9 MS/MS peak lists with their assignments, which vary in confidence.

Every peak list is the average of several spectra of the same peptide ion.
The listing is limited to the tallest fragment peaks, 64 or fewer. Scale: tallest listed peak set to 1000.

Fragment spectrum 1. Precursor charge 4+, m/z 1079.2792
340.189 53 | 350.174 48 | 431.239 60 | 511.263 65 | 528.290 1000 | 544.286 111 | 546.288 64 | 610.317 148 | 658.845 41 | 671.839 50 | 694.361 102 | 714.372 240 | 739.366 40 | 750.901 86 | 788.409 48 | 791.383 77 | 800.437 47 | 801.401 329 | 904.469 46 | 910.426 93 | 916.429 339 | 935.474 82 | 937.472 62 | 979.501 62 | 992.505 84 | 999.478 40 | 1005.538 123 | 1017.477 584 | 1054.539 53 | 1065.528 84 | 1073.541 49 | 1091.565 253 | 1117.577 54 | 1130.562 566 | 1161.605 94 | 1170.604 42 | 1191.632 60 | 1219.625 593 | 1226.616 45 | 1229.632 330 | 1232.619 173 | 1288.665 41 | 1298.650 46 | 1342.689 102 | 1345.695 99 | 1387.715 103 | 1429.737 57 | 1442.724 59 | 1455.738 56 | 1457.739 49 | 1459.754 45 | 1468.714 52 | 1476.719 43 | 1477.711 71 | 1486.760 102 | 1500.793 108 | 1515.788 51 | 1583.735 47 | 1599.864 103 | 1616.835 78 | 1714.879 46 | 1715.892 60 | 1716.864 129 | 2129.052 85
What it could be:
  AGSATRPFFGVQPALVDN(+0.98)EGN(+0.98)PLEGATEGSLVITDSWPGQAR 99%
Fragment assignments: int(PLE) = 340.189, y4 = 431.239, y5-NH3 = 511.263, y5 = 528.290, b6 = 544.286, b11^2 = 546.288, b12^2 = 610.317, b13^2 = 658.845, b14^2 = 694.361, y6 = 714.372, b15^2 = 750.901, b8 = 788.409, b16^2 = 800.437, y7 = 801.401, y8 = 916.429, b9 = 935.474, b10 = 992.505, y9-H2O = 999.478, y9 = 1017.477, b11 = 1091.565, y10 = 1130.562, a12 = 1191.632, b12 = 1219.625, y11 = 1229.632, b14 = 1387.715, y13 = 1429.737, b30-H2O^2 = 1477.711, y14 = 1486.760, b15 = 1500.793, b16 = 1599.864, b17 = 1714.879, b17 M+1 = 1715.892, y16 = 1716.864

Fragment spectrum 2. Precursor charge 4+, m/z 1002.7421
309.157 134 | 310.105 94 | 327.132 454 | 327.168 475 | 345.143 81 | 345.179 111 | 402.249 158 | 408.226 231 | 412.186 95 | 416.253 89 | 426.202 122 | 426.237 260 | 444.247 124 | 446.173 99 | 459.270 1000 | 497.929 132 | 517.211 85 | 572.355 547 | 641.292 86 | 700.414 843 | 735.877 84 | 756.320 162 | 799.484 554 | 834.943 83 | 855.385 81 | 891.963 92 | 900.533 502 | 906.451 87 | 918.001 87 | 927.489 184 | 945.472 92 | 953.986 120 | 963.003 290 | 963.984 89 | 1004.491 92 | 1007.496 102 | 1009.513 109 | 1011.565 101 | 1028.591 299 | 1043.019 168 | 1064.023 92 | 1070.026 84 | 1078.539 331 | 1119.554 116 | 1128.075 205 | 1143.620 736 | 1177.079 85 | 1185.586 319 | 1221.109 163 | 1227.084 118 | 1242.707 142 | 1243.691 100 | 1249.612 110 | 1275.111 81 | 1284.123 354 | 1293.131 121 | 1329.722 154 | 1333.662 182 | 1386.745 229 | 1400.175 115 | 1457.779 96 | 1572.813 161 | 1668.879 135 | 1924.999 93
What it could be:
  AATTVNGGTVHFKGEVVNAAC(+57.02)AVNMNSVDQT(+79.97)VLLGQVR 80%
  AATTVNGGTVHFKGEVVNAAC(+57.02)AVNMNS(+79.97)VDQTVLLGQVR 10%
Positional isomers that this scan does not fully resolve.
Fragment assignments under the best match: b4-H2O = 327.168, b4 = 345.179, y3 = 402.249, a5 = 416.253, b5-H2O = 426.237, b5 = 444.247, y4 = 459.270, y5 = 572.355, b15^2 = 735.877, b17^2 = 834.943, b18^2 = 891.963, b19^2 = 927.489, b20^2 = 963.003, b11 = 1009.513, b21^2 = 1043.019, b22-NH3^2 = 1070.026, b22^2 = 1078.539, b23-NH3^2 = 1119.554, b23^2 = 1128.075, b17 = 1668.879, b20 = 1924.999

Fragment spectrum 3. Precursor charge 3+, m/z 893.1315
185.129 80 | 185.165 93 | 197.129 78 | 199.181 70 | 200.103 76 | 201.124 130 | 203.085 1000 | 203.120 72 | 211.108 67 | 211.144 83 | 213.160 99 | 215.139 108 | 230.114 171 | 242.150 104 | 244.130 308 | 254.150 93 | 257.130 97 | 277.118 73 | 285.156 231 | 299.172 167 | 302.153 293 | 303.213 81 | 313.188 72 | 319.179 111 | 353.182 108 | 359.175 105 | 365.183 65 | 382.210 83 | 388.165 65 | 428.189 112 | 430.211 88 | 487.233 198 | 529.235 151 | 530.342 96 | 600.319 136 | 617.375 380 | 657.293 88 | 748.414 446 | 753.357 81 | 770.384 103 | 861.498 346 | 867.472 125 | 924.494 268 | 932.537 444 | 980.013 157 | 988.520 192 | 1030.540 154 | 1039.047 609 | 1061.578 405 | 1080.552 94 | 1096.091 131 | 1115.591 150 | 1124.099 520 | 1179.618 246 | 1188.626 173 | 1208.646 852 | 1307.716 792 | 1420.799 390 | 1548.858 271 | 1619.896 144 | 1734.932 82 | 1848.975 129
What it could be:
  AMVQGITQN(+0.98)NAQIVFEALMSNLRK 80%
  AMVQGITQNN(+0.98)AQIVFEALMSNLRK 15%
Positional isomers that this scan does not fully resolve.
Fragment assignments under the best match: int(AL) = 185.129, int(IV-CO) = 185.165, int(IT-H2O) = 197.129, int(AQ) = 200.103, b2 = 203.085, int(IV) = 213.160, int(IT) = 215.139, int(TQ) = 230.114, int(QI) = 242.150, int(FE) = 277.118, int(VQG) = 285.156, int(QGI) = 299.172, b3 = 302.153, y2 = 303.213, int(AQI) = 313.188, int(MVQ) = 359.175, b4 = 430.211, b5 = 487.233, y4 = 530.342, b6 = 600.319, y5 = 617.375, y6 = 748.414, y7 = 861.498, y15^2 = 867.472, y8 = 932.537, y17-H2O^2 = 980.013, y18-H2O^2 = 1030.540, y9 = 1061.578, y19^2 = 1096.091, y20-H2O^2 = 1115.591, y21-H2O^2 = 1179.618, y21^2 = 1188.626, y10 = 1208.646, y11 = 1307.716, y12 = 1420.799, y13 = 1548.858, y14 = 1619.896, y16 = 1848.975

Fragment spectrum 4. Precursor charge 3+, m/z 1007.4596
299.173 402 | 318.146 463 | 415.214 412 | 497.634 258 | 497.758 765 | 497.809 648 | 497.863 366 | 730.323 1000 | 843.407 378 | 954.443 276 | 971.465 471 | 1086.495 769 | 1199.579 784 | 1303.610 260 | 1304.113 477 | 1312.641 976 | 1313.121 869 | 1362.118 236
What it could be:
  ANLPGYLGNC(+57.02)HS(+79.97)SGTVILDQLGEEHMK 30%
  ANLPGYLGNC(+57.02)HSS(+79.97)GTVILDQLGEEHMK 30%
  ANLPGYLGNC(+57.02)HSSGT(+79.97)VILDQLGEEHMK 15%
  ANLPGY(+79.97)LGNC(+57.02)HSSGTVILDQLGEEHMK 15%
Positional isomers that this scan does not fully resolve.
Fragment assignments under the best match: b3 = 299.173, int(PGY) = 318.146, y3 = 415.214, y6 = 730.323, y7 = 843.407, y8-NH3 = 954.443, y8 = 971.465, y9 = 1086.495, y10 = 1199.579

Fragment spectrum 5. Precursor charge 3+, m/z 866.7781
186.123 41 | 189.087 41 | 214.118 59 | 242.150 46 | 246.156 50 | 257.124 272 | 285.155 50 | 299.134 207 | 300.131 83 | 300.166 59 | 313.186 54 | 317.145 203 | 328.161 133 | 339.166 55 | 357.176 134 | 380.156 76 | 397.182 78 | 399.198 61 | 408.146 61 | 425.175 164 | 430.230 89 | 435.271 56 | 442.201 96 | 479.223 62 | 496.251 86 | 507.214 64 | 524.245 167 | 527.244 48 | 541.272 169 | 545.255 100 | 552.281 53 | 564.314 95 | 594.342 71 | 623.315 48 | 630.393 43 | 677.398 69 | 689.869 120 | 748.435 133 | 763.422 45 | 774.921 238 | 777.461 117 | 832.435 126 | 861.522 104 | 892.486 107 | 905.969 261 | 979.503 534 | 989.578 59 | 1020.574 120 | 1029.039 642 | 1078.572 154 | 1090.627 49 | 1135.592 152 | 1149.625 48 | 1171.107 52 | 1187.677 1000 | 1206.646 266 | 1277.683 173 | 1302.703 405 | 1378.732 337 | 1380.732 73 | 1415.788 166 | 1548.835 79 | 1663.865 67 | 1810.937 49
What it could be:
  AANAN(+0.98)VVFFDGITAGEKDFSALIAR 90%
  AAN(+0.98)ANVVFFDGITAGEKDFSALIAR 5%
Positional isomers that this scan does not fully resolve.
Fragment assignments under the best match: y2 = 246.156, b3 = 257.124, a4 = 300.166, b4 = 328.161, b5-H2O = 425.175, b6-H2O = 524.245, b7-H2O = 623.315, y6 = 630.393, y13^2 = 689.869, y15^2 = 774.921, y7 = 777.461, y16^2 = 832.435, y8 = 892.486, y17^2 = 905.969, y18^2 = 979.503, y9 = 1020.574, y19^2 = 1029.039, y20^2 = 1078.572, y10 = 1149.625, y11 = 1206.646, y12 = 1277.683, y13 = 1378.732, y15 = 1548.835, y16 = 1663.865, y17 = 1810.937

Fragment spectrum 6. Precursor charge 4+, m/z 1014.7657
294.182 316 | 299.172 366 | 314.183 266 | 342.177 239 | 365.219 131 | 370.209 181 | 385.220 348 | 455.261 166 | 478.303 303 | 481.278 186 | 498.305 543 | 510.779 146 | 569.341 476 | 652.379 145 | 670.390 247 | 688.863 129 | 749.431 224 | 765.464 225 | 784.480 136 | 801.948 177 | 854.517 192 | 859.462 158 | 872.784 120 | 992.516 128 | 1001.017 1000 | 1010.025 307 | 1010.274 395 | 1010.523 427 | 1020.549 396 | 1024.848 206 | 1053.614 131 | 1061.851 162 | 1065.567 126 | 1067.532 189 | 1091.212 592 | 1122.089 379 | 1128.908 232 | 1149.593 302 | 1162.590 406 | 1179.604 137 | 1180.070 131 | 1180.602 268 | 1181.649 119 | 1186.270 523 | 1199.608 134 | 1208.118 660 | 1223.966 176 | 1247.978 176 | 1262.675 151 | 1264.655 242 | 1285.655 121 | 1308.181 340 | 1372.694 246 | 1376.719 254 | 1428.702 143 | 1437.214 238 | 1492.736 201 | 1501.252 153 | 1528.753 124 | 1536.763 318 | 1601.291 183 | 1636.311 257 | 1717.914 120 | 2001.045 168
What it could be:
  AKNALATIAQ(+0.98)AQ(+0.98)EESLGDNKPADDLLNLEGVDRDLAFK 98%
Fragment assignments: y2 = 294.182, int(NAL) = 299.172, b3 = 314.183, y3 = 365.219, int(NALA) = 370.209, b4 = 385.220, y4 = 478.303, b5-NH3 = 481.278, b5 = 498.305, y9^2 = 510.779, b6 = 569.341, b7-H2O = 652.379, b7 = 670.390, y12^2 = 688.863, y6 = 749.431, b8-H2O = 765.464, y14^2 = 801.948, b9 = 854.517, y15^2 = 859.462, y18-NH3^2 = 992.516, y18^2 = 1001.017, precursor-H2O^4 = 1010.274, precursor-H2O^4 M+1 = 1010.523, y9 = 1020.549, y20^2 = 1122.089, y10 = 1149.593, y21^2 = 1179.604, y22-NH3^2 = 1199.608, y22^2 = 1208.118, y11 = 1262.675, y23^2 = 1264.655, y24^2 = 1308.181, y25^2 = 1372.694, y12 = 1376.719, y26-NH3^2 = 1428.702, y26^2 = 1437.214, y27-H2O^2 = 1492.736, b15 = 1528.753, y15 = 1717.914, y18 = 2001.045

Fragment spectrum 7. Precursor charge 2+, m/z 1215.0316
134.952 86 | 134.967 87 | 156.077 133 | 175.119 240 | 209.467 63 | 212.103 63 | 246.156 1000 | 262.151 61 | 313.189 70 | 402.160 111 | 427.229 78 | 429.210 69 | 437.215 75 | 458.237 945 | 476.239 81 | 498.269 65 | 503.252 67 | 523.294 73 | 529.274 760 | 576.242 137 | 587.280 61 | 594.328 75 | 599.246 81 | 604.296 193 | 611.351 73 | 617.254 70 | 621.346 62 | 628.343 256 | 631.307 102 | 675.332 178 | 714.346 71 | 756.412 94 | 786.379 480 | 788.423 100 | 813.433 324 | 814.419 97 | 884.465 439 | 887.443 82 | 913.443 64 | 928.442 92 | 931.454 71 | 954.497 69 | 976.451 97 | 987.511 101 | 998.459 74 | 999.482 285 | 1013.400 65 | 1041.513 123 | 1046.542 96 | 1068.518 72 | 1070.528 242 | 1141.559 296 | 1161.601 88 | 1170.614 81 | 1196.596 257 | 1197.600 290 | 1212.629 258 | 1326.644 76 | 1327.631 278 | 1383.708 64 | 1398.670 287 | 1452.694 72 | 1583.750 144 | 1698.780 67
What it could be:
  ADSGAQSNN(+0.98)GQAN(+0.98)AAADAGQVAPDAR 95%
Fragment assignments: y1 = 175.119, y2 = 246.156, b5 = 402.160, y4 = 458.237, y5 = 529.274, b7-H2O = 599.246, b7 = 617.254, y6 = 628.343, y7 = 756.412, y8 = 813.433, y9 = 884.465, y10 = 999.482, b11-H2O = 1013.400, y11 = 1070.528, y12 = 1141.559, y14 = 1327.631, y15 = 1398.670, y17 = 1583.750, y18 = 1698.780

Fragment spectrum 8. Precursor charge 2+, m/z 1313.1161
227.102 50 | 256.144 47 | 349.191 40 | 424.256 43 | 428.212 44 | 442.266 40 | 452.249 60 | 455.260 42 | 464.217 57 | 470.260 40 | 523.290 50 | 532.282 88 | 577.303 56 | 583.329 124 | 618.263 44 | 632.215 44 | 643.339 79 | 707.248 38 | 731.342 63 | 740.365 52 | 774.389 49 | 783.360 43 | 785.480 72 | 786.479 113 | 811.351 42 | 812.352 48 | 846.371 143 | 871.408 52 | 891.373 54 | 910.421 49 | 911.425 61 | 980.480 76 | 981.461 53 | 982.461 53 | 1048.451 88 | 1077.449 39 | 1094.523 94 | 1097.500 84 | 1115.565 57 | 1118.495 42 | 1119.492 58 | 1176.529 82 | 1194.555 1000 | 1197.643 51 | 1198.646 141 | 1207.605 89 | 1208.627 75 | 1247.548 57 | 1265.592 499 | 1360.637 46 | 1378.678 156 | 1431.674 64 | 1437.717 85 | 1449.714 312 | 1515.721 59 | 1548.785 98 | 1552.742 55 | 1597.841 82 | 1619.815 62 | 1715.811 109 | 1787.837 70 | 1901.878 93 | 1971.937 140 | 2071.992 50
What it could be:
  AAPEN(+0.98)AVANAYDMVINGYEVGGGSVR 65%
  AAPENAVAN(+0.98)AYDMVINGYEVGGGSVR 25%
Positional isomers that this scan does not fully resolve.
Fragment assignments under the best match: y6 = 532.282, b10 = 910.421, y10 = 980.480, y11 = 1094.523, y12 = 1207.605, y12 M+1 = 1208.627, y14 = 1437.717, y15 = 1552.742, y16 = 1715.811, y19 = 1971.937

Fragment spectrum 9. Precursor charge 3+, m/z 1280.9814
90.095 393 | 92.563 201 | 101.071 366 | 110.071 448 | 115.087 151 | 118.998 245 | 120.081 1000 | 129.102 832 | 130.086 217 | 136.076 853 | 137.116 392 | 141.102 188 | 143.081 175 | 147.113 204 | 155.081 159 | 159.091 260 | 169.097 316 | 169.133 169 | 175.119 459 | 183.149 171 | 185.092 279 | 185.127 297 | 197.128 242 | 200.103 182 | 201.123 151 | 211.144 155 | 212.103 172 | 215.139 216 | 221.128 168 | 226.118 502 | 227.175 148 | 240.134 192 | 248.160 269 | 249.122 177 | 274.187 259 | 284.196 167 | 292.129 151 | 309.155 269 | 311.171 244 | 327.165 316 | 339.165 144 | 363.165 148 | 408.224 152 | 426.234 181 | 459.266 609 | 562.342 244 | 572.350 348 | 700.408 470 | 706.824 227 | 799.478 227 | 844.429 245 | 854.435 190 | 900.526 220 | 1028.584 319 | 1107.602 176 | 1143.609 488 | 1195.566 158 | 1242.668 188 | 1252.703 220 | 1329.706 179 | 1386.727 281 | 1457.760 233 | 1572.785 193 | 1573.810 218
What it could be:
  AAATTVNGGTVHFKGEVVNAACAVDAGSVDQTVQLGQVR 90%
Fragment assignments: Imm-Q = 101.071, Imm-H = 110.071, a2 = 115.087, Imm-F = 120.081, b2 = 143.081, y1 = 175.119, y2 = 274.187, y4 = 459.266, y5 = 572.350, y6 = 700.408, y7 = 799.478, y8 = 900.526, y9 = 1028.584, y10 = 1143.609, y11 = 1242.668, y12 = 1329.706, y13 = 1386.727, y14 = 1457.760, y15 = 1572.785, y15 M+1 = 1573.810

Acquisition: organism=Escherichia coli. Fragmentation technique: HCD.